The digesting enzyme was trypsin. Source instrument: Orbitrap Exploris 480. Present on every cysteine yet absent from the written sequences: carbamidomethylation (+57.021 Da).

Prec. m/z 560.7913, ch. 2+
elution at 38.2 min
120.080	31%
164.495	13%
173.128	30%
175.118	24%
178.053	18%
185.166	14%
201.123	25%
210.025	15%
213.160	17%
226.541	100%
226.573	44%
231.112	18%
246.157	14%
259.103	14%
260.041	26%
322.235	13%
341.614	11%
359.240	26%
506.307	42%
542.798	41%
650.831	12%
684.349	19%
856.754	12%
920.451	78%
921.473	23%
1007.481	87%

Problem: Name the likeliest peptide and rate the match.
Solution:
#1 LSGNNEFLAR (confidence 0.99)

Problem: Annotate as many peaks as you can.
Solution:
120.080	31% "imm(F)"
164.495	13% "?"
173.128	30% "a2"
175.118	24% "y1"
178.053	18% "?"
185.166	14% "?"
201.123	25% "b2"
210.025	15% "?"
213.160	17% "?"
226.541	100% "?"
226.573	44% "?"
231.112	18% "?"
246.157	14% "y2"
259.103	14% "internal SGN"
260.041	26% "?"
322.235	13% "?"
341.614	11% "?"
359.240	26% "y3"
506.307	42% "y4"
542.798	41% "?"
650.831	12% "?"
684.349	19% "?"
856.754	12% "?"
920.451	78% "y8"
921.473	23% "?"
1007.481	87% "y9"

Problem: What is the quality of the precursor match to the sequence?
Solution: The mass error is +0.7 ppm, as the calculated m/z is 560.7909.

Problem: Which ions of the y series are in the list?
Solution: y1, y2, y3, y4, y8 and y9.

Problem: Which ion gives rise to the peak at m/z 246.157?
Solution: m/z 246.157 is due to y2, that is, the last 2 residues (AR), charge 1+.